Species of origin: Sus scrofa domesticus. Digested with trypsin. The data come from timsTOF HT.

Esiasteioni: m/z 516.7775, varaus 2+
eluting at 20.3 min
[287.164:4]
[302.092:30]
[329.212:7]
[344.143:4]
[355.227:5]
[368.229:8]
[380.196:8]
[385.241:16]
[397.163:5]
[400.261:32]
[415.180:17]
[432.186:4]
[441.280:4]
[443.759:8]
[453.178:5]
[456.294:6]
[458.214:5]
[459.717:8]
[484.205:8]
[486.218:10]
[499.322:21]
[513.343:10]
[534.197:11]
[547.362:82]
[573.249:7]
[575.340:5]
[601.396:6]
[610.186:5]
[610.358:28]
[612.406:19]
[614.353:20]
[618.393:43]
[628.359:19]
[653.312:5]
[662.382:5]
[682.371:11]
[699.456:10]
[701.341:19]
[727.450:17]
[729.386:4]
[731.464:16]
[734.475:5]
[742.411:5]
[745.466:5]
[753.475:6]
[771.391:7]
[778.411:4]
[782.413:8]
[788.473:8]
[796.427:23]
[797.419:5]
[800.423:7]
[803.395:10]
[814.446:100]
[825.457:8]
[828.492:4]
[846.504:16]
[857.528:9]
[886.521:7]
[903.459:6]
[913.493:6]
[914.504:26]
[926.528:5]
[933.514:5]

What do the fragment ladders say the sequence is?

Precursor (2+) at m/z 516.7775: neutral mass 1031.540 Da.

y-ion series, C-terminus onward, starting at 19.018 (water plus a proton):
y? 618.393: +599.375 = an unassigned stretch
y? 731.464: +113.071 = L/I
y? 846.504: +115.040 = D
Gap between the last y ion and the whole peptide (MH+): 186.04 = an unassigned stretch

From the N-terminus, the b series, with one proton (1.007) as its origin:
b? 415.180: +414.173 = an unassigned stretch
b? 486.218: +71.038 = A
b? 573.249: +87.031 = S
b? 701.341: +128.092 = K
b? 913.493: +212.152 = a gap that could be L/I + V
Between the last b ion and the whole peptide (MH+ - H2O): 101.04 = T

Together the steps give <gap 186.04>DLASK<gap 212.152>T, with each open stretch written as its mass. I and L are not distinguished.

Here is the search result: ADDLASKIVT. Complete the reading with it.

186.04: AD, 186.064 by calculation
212.152: IV, 212.152 by calculation
The whole peptide comes to 1031.550 Da, against 1031.540 measured.

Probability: 99%
Marked peaks: 618.393 y6 | 731.464 y7 | 846.504 y8 | 415.180 b4 | 486.218 b5 | 573.249 b6 | 701.341 b7 | 814.446 b8 | 913.493 b9 | 828.492 y8-H2O | 796.427 b8-H2O | 797.419 b8-NH3 | 344.143 DDL internal